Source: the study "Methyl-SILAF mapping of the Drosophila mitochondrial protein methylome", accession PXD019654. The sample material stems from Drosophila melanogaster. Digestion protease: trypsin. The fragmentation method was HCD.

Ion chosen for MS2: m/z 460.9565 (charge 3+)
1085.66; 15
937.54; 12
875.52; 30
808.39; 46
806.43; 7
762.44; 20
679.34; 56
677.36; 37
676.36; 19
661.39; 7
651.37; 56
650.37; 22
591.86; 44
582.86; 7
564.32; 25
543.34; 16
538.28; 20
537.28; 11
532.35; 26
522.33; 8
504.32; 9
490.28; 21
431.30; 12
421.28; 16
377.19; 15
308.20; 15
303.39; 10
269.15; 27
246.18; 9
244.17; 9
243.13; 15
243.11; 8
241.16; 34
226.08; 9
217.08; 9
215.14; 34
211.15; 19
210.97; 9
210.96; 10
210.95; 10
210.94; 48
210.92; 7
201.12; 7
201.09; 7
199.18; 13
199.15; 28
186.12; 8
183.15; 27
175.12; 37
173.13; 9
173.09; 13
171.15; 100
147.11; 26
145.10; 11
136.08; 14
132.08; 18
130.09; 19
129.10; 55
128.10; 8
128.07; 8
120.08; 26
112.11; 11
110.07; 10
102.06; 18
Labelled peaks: 147.11 y1 | 246.18 y2 | 431.30 y4 | 532.35 y5 | 661.39 y6 | 762.44 y7 | 875.52 y8 | 1085.66 y10 | 543.34 y10 2+ | 591.86 y11 2+ | 199.15 b2 | 129.10 y1-H2O | 130.09 y1-NH3 | 582.86 y11-H2O 2+ | 171.15 a2 | 308.20 int. PPI | 421.28 int. PPIL | 522.33 int. PPILT | 102.06 immonium E
Peptide matches:
1. VVPPILTETGKVK (0.99)
Modifications: none
Elemental formula: C64H113N15O18
Precursor error: +6.4 ppm
Backbone bonds with an ion: 9 of 12
Order not shown by the fragments: P4-I5, G10-K11